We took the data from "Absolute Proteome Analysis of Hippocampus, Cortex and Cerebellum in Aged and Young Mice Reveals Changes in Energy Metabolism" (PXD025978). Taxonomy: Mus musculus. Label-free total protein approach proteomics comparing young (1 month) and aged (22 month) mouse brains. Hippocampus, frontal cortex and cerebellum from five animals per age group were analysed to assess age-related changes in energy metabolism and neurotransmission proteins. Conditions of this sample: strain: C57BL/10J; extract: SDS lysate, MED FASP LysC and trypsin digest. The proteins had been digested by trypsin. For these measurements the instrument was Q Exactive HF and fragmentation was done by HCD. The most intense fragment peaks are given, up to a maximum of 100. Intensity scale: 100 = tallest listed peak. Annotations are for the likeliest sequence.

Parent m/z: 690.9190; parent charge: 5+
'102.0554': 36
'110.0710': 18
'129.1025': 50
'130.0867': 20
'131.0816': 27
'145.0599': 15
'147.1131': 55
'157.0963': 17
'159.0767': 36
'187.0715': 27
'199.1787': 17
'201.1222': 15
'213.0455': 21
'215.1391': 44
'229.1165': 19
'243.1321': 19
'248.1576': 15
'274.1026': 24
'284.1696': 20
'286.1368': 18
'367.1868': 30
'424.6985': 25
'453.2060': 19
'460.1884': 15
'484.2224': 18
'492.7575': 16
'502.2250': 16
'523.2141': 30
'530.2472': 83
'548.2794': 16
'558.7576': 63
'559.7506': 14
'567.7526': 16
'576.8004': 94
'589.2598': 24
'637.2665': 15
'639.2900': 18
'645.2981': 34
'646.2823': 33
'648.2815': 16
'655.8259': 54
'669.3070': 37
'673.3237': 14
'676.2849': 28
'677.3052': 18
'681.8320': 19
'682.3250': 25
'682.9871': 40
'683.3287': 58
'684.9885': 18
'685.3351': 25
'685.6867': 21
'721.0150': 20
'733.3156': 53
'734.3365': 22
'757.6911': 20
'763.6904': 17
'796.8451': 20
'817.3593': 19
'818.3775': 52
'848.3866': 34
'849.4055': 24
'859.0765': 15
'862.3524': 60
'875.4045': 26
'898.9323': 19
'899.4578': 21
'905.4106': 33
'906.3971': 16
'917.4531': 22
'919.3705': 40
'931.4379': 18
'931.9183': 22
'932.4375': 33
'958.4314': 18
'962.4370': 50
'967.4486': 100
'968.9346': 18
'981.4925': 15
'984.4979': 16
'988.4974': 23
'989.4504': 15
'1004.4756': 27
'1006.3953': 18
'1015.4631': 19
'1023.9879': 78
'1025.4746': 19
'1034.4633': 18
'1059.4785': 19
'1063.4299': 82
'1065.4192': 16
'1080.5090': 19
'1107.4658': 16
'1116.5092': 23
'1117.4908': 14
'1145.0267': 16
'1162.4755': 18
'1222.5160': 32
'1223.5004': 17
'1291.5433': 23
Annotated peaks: 147.1131 (y1+), 284.1696 (y2+), 548.2794 (y4+), 367.1868 (y6++), 848.3866 (y7+), 424.6985 (y7++), 905.4106 (y8+), 453.2060 (y8++), 962.4370 (y9+), 1059.4785 (y10+), 530.2472 (y10++), 1116.5092 (y11+), 558.7576 (y11++), 796.8451 (y15++), 931.9183 (y17++), 967.4486 (y18++), 645.2981 (y18+++), 1023.9879 (y19++), 682.9871 (y19+++), 1080.5090 (y20++), 1145.0267 (y21++), 763.6904 (y21+++), 502.2250 (b4+), 589.2598 (b5+), 676.2849 (b6+), 733.3156 (b7+), 862.3524 (b8+), 919.3705 (b9+), 460.1884 (b9++), 1006.3953 (b10+), 1063.4299 (b11+), 1162.4755 (b12+), 1291.5433 (b13+), 646.2823 (b13++), 849.4055 (b25+++), 129.1025 (y1-H2O+), 130.0867 (y1-NH3+), 958.4314 (y18-H2O++), 1015.4631 (y19-NH3++), 484.2224 (b4-H2O+), 523.2141 (b11-H2O++), 637.2665 (b13-H2O++), 145.0599 (internal SG), 157.0963 (internal GV), 159.0767 (internal GE-CO), 187.0715 (internal GE), 201.1222 (internal VE-CO), 215.1391 (internal EI-CO), 229.1165 (internal VE), 243.1321 (internal EI), 274.1026 (internal SGE), 286.1368 (internal GVE), 102.0554 (imm(E)), 110.0710 (imm(H))
Top candidate: SREESSGEGSGVEILANRPYTDGPGGN[+0.9840]GQYTHK, probability 0.85
Modified residues: deamidation on N27
Error: -3.9 ppm
Share of listed intensity explained: 61%
Cleavages seen: 23 of 32
Species: Mus musculus
Precursor neutral mass: 3449.559 Da
Stretches of unproven order: S1-E4, N17-R18, P19-D22, G28-Q29, Y30-T31